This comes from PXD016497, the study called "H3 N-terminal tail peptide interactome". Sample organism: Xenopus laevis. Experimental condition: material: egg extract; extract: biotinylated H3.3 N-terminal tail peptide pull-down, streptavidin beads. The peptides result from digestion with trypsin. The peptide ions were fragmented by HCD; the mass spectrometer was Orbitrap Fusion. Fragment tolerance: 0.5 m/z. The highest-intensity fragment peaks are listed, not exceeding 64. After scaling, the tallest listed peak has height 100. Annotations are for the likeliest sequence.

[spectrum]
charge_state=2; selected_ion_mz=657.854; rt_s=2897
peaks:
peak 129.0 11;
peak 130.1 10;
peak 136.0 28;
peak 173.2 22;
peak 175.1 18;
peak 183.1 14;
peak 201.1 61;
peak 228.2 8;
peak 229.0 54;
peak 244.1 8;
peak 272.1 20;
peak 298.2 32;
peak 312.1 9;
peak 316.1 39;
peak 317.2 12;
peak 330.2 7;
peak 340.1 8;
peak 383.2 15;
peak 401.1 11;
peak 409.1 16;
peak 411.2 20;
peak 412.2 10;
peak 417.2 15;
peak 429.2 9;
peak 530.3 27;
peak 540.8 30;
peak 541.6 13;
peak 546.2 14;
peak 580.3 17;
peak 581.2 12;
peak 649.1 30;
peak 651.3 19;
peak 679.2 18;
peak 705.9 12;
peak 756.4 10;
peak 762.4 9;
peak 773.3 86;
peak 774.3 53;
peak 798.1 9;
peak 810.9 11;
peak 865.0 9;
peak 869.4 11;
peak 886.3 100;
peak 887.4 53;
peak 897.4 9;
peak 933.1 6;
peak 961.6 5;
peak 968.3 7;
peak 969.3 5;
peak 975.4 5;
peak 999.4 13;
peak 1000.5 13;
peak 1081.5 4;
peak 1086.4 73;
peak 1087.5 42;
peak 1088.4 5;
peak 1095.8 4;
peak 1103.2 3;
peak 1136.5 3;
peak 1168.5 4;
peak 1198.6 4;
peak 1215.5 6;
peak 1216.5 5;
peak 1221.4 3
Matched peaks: 175.1: y(1) +R | 417.2: y(3) +QN | 530.3: y(4) +I | 330.2: y(5)^2 +E | 773.3: y(6) +N | 886.3: y(7) +I | 999.4: y(8) +I | 1086.4: y(9) +S | 1215.5: y(10) +E | 229.0: b(2) +VE | 316.1: b(3) +S | 429.2: b(4) +I | 272.1: y(2)-NH3 | 756.4: y(6)-NH3 | 869.4: y(7)-NH3 | 1198.6: y(10)-NH3 | 298.2: b(3)-H2O | 411.2: b(4)-H2O | 201.1: a(2) | 401.1: a(4) | 649.1: p-H2O^2 | 774.3: y(6) M+1 | 887.4: y(7) M+1 | 1087.5: y(9) M+1 | 1216.5: y(10) M+1
Best candidate: VESIINEIQNR, near certain
Mods: none | Molecular formula: C55H95N17O20 | Calculated monoisotopic mass: 1313.6939 Da | Bonds covered: 9 of 10 | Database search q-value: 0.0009 | From protein: transketolase (tktl2.L, Q9I8J7) | Protein positions: 270-280 | Taxon: Xenopus laevis | Residues whose order the peaks leave open: Q9-N10